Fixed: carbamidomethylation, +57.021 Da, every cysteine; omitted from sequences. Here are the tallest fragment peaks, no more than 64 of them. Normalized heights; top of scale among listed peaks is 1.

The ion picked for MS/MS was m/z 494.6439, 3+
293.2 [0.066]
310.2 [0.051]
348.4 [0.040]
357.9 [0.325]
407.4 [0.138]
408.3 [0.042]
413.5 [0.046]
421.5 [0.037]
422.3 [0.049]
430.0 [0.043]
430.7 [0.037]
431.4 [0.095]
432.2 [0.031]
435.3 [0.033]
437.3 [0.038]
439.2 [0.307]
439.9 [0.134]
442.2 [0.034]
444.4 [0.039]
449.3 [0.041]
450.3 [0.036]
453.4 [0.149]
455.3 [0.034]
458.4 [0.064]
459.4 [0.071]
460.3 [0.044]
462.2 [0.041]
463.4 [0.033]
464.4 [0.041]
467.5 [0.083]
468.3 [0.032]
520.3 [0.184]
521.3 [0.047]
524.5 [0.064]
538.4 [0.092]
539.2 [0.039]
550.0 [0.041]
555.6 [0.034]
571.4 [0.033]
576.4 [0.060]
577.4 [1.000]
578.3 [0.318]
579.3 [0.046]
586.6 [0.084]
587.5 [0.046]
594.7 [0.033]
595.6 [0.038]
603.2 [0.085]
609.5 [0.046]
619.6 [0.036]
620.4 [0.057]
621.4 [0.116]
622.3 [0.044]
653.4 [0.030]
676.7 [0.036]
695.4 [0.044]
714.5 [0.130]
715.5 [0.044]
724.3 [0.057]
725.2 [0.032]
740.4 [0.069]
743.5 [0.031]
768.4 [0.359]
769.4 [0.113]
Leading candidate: FR(+6)PLTFHGLILR(+6) (confidence 99%)
Modified residues: a heavy SILAC label on R2 and a heavy SILAC label on R12 | Precursor error: +2.0 ppm | Explained intensity: 57% | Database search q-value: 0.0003 | Protein match: H(+)/Cl(-) exchange transporter 6 (CLCN6, P51797) | Protein positions: 736-747 | Organism: Homo sapiens | Precursor neutral mass: 1480.910 Da
Assignments:
293.2 [0.066] "b2-17"
310.2 [0.051] "b2"
348.4 [0.040] "?"
357.9 [0.325] "y6^2"
407.4 [0.138] "y3"
408.3 [0.042] "y3+i"
413.5 [0.046] "?"
421.5 [0.037] "?"
422.3 [0.049] "?"
430.0 [0.043] "?"
430.7 [0.037] "?"
431.4 [0.095] "y7^2"
432.2 [0.031] "?"
435.3 [0.033] "?"
437.3 [0.038] "?"
439.2 [0.307] "?"
439.9 [0.134] "?"
442.2 [0.034] "?"
444.4 [0.039] "?"
449.3 [0.041] "?"
450.3 [0.036] "?"
453.4 [0.149] "b7^2"
455.3 [0.034] "?"
458.4 [0.064] "?"
459.4 [0.071] "?"
460.3 [0.044] "?"
462.2 [0.041] "?"
463.4 [0.033] "?"
464.4 [0.041] "?"
467.5 [0.083] "?"
468.3 [0.032] "?"
520.3 [0.184] "b4 or y4"
521.3 [0.047] "?"
524.5 [0.064] "?"
538.4 [0.092] "y9^2 or b9^2"
539.2 [0.039] "?"
550.0 [0.041] "?"
555.6 [0.034] "?"
571.4 [0.033] "?"
576.4 [0.060] "?"
577.4 [1.000] "y5"
578.3 [0.318] "y5+i"
579.3 [0.046] "?"
586.6 [0.084] "?"
587.5 [0.046] "?"
594.7 [0.033] "?"
595.6 [0.038] "?"
603.2 [0.085] "?"
609.5 [0.046] "?"
619.6 [0.036] "?"
620.4 [0.057] "?"
621.4 [0.116] "b5"
622.3 [0.044] "b5+i"
653.4 [0.030] "?"
676.7 [0.036] "?"
695.4 [0.044] "?"
714.5 [0.130] "y6"
715.5 [0.044] "y6+i"
724.3 [0.057] "?"
725.2 [0.032] "?"
740.4 [0.069] "?"
743.5 [0.031] "?"
768.4 [0.359] "b6"
769.4 [0.113] "b6+i"

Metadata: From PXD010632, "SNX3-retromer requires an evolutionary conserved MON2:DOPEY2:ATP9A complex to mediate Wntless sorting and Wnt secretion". organism=Homo sapiens. Sample details: strain: RPE-1; material: cell lysate; extract: GFP nanotrap immunoprecipitation; silac channels: GFP (light), GFP-SNX3 (medium), GFP-SNX12 (heavy). Protease: trypsin. Tandem mass spectra were obtained on LTQ Orbitrap Velos by means of CID fragmentation. Fragment masses are of low resolution, good to about 0.5 m/z.